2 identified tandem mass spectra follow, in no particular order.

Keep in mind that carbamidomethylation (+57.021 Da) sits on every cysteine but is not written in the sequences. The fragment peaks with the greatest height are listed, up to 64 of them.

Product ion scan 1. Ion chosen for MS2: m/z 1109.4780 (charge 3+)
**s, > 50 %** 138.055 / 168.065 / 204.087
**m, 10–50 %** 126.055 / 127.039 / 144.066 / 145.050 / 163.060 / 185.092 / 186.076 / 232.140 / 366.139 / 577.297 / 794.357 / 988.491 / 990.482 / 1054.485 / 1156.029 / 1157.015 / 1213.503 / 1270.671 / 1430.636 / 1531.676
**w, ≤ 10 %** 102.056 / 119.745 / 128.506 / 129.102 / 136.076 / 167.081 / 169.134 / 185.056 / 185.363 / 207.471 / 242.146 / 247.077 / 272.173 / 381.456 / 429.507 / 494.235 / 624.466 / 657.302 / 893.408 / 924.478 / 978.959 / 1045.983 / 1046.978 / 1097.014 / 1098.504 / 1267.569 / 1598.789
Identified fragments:
232.14,y2
494.24,y4
657.30,y5
794.36,y6
990.48,y8
1267.57,y10
1430.64,y11
1531.68,y12
577.30,b5
138.06,oxonium HexNAc fragment
144.07,oxonium HexNAc fragment
168.07,oxonium HexNAc-2H2O
186.08,oxonium HexNAc-H2O
204.09,oxonium HexNAc
366.14,oxonium HexHexNAc
1054.49,Y0++
1156.03,Y1++
136.08,immonium Y
Ranked matches:
1. YSLN[+1216.4229]VTYNYPVHYFDGR picked at isotope +2 (prob. 0.90)

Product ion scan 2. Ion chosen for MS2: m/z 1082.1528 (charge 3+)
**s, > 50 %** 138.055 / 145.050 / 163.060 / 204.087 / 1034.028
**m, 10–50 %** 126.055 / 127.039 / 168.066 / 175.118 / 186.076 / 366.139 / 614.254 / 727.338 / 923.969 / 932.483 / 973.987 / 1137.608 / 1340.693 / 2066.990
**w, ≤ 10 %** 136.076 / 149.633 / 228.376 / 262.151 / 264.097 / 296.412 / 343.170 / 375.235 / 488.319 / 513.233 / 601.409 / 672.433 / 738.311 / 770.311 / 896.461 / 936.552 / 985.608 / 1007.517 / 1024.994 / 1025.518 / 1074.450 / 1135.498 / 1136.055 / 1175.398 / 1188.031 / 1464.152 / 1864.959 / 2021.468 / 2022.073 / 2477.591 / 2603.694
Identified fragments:
175.12,y1
262.15,y2
375.24,y3
488.32,y4
601.41,y5
672.43,y6
936.55,y8
614.25,b5
727.34,b6
1074.45,b9-NH3
138.06,oxonium HexNAc fragment
168.07,oxonium HexNAc-2H2O
186.08,oxonium HexNAc-H2O
204.09,oxonium HexNAc
366.14,oxonium HexHexNAc
932.48,Y0++
1034.03,Y1++
136.08,immonium Y
Ranked matches:
1. FEAEHISN[+1378.4757]YTALLLSR picked at isotope +2 (prob. 0.90)

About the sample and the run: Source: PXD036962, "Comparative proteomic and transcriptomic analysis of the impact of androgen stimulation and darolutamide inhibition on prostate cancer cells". The sample originates from Homo sapiens. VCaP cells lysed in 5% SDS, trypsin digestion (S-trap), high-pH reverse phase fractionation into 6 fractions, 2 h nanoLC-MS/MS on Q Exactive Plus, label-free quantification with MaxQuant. Sample details: strain: VCaP; material: prostate cancer cell line. Digestion: trypsin. Recorded with HCD fragmentation (instrument: Q Exactive Plus).